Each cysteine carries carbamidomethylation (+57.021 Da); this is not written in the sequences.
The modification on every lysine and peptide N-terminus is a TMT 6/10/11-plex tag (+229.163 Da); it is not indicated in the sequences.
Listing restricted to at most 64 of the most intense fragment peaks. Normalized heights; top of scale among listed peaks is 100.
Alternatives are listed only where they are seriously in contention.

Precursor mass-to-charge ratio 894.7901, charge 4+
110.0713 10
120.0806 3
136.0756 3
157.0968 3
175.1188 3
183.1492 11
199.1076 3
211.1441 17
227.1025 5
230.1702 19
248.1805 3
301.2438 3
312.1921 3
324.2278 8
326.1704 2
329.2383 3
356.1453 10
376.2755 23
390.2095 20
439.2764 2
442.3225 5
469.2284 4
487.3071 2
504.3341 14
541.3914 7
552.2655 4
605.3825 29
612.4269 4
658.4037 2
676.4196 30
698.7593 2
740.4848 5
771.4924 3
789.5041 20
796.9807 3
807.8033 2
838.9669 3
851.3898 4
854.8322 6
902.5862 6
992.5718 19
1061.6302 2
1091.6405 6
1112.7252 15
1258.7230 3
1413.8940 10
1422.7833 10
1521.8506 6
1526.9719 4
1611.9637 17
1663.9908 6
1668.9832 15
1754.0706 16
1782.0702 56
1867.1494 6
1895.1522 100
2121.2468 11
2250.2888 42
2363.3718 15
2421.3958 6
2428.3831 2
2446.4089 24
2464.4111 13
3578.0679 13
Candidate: VLVAQHDVYKGLLPEELTPLILATQK
Estimated probability: 99%
Close rivals: n/a
Calculated mass: 3575.1311 Da | Share of listed intensity explained: 85% | Cleavages seen: 22 of 25 | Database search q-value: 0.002 | From protein: Electron transfer flavoprotein subunit alpha, mitochondrial (ETFA, P13804) | Position in protein: 76-101 | Species: Homo sapiens | Measured neutral mass: 3575.131 Da
Assigned peaks: 110.0713 -> immonium H, 136.0756 -> immonium Y, 183.1492 -> int. LP-CO, 199.1076 -> int. TP, 211.1441 -> int. LP, 227.1025 -> int. PE, 230.1702 -> whole tag, 301.2438 -> a1, 312.1921 -> int. LTP, 324.2278 -> int. LLP, 329.2383 -> b1, 356.1453 -> int. PEE, 376.2755 -> y1, 439.2764 -> b6^2, 442.3225 -> b2, 469.2284 -> int. LPEE, 487.3071 -> y2-NH3, 504.3341 -> y2, 541.3914 -> b3, 605.3825 -> y3, 612.4269 -> b4, 658.4037 -> y4-H2O, 676.4196 -> y4, 740.4848 -> b5, 771.4924 -> y5-H2O, 789.5041 -> y5, 902.5862 -> y6, 992.5718 -> b7, 1091.6405 -> b8, 1112.7252 -> y8, 1611.9637 -> b10, 1663.9908 -> y13-H2O, 1668.9832 -> b11, 1754.0706 -> a12, 1782.0702 -> b12, 1867.1494 -> a13, 1895.1522 -> b13, 2121.2468 -> b15, 2250.2888 -> b16, 2363.3718 -> b17, 2446.4089 -> b18-H2O, 2464.4111 -> b18

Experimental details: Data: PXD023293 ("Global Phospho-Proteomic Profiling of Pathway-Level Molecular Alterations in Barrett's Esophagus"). The sample is from Homo sapiens. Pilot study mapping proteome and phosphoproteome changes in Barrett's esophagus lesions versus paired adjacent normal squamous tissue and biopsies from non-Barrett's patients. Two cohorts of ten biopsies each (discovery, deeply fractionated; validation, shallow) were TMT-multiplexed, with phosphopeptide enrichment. Recorded for this sample: material: esophageal biopsy; multiplexed: Barrett's esophagus, paired adjacent normal and non-Barrett's control biopsies. Protein cleavage by trypsin. The instrument was Q Exactive HF-X. Processing: isotope clusters collapsed and converted to charge 1; other peaks left as measured.